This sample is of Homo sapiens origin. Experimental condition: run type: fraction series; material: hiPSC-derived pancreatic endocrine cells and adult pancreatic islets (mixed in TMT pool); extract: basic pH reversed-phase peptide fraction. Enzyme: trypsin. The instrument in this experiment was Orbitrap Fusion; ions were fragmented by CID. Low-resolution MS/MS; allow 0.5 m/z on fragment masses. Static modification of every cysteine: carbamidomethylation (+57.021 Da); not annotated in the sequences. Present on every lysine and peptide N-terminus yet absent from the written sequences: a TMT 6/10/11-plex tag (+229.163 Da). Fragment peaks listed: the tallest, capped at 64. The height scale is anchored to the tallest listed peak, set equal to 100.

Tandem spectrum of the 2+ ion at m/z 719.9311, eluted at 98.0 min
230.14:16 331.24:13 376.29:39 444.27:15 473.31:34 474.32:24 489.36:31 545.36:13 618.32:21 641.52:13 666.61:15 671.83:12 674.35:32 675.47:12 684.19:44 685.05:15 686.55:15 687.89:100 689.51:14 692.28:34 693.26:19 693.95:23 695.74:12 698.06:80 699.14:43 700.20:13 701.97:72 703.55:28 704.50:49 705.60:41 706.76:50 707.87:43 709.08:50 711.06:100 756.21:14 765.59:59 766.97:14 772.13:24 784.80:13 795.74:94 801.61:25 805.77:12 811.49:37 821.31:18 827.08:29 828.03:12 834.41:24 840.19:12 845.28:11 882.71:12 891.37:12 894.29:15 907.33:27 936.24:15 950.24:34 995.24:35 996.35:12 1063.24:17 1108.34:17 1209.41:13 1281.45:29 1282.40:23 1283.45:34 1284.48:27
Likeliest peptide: TITEFELK
Estimated probability: 99%
Formula: C61[13C]8H113N11[15N]2O19 | Precursor mass error: -0.6 ppm | Share of listed intensity explained: 24% | Species: Homo sapiens | Observed mass: 1437.848 Da | Order taken from the database: none
Marked peaks: 331.24 is b(1), 376.29 is y(1), 444.27 is b(2), 489.36 is y(2), 545.36 is b(3), 618.32 is y(3), 674.35 is b(4), 675.47 is b(4) iso1, 711.06 is prec-H2O++, 765.59 is y(4), 821.31 is b(5), 894.29 is y(5), 950.24 is b(6), 995.24 is y(6), 996.35 is y(6) iso1